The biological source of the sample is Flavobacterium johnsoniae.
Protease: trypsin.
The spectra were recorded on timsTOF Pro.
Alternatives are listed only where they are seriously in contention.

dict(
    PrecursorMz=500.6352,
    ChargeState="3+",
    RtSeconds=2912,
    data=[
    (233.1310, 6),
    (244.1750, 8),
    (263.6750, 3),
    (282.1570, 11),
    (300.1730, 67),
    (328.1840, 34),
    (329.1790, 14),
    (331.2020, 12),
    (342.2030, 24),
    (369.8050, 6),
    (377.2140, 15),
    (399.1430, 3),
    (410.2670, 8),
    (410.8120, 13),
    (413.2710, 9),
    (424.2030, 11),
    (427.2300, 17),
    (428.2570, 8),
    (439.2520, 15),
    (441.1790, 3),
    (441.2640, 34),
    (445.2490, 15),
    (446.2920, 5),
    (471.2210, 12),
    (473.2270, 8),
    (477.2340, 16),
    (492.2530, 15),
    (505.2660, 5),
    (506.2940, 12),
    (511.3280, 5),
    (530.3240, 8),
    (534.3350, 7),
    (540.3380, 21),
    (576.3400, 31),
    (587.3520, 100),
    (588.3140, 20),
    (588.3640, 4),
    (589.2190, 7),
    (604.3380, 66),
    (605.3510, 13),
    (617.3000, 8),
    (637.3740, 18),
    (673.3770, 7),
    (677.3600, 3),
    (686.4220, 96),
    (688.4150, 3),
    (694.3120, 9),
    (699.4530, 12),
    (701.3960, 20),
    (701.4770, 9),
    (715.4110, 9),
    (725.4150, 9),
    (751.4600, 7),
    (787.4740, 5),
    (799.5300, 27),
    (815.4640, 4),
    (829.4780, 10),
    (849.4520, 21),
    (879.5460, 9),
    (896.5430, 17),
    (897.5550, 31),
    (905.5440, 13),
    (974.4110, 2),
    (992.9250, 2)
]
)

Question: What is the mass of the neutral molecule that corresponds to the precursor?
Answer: Computed: 1498.884 Da. Method: (m/z − 1.00728) × 3.

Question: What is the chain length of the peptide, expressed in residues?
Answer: It contains 14 residues.

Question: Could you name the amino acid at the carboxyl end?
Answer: Lysine, symbol K.

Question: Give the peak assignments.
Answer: [(530.32, "y5+"), (587.35, "y6+"), (686.42, "y7+"), (896.54, "y9+"), (342.20, "b3+"), (441.26, "b4+"), (604.34, "b5+"), (701.40, "b6+"), (879.55, "y9-NH3+"), (576.34, "a5+")]

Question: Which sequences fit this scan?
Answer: LIDVYPLVGGNVIK, 99%

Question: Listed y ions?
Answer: y5, y6, y7 and y9.

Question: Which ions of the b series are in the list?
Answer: b3, b4, b5 and b6.

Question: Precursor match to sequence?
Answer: The error is +5.2 ppm, given a calculated m/z of 500.6326.